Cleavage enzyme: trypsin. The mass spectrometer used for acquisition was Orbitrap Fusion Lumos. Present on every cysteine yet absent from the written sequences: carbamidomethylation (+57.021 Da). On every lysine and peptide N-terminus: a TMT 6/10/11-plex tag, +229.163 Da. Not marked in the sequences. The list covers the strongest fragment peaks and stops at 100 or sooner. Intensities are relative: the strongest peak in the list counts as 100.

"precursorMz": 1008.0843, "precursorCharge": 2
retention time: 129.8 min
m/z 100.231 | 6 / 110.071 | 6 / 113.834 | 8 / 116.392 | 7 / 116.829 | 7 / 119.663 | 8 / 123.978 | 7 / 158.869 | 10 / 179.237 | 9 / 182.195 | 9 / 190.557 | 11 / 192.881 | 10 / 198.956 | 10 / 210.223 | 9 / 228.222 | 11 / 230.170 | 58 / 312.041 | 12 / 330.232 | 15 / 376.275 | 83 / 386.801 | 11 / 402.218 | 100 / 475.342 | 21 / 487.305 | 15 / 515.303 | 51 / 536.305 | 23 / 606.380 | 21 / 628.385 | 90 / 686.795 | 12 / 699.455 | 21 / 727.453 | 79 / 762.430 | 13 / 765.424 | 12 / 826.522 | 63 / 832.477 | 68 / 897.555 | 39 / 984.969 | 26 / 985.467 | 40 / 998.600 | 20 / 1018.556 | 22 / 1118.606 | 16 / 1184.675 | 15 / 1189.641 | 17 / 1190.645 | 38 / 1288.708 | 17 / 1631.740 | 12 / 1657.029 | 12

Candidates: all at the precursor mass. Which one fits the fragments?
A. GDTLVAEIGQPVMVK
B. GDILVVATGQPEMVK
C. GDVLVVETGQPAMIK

B, i.e. GDILVVATGQPEMVK. A count of matched b and y ions gives 4 for A, 14 for B and 2 for C.

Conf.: confident
Peak identities: 376.275 -> y1 | 475.342 -> y2 | 606.380 -> y3 | 832.477 -> y5 | 1118.606 -> y8 | 1189.641 -> y9 | 1288.708 -> y10 | 402.218 -> b2 | 515.303 -> b3 | 628.385 -> b4 | 727.453 -> b5 | 826.522 -> b6 | 897.555 -> b7 | 998.600 -> b8 | 487.305 -> a3 | 699.455 -> a5 | 230.170 -> tag ion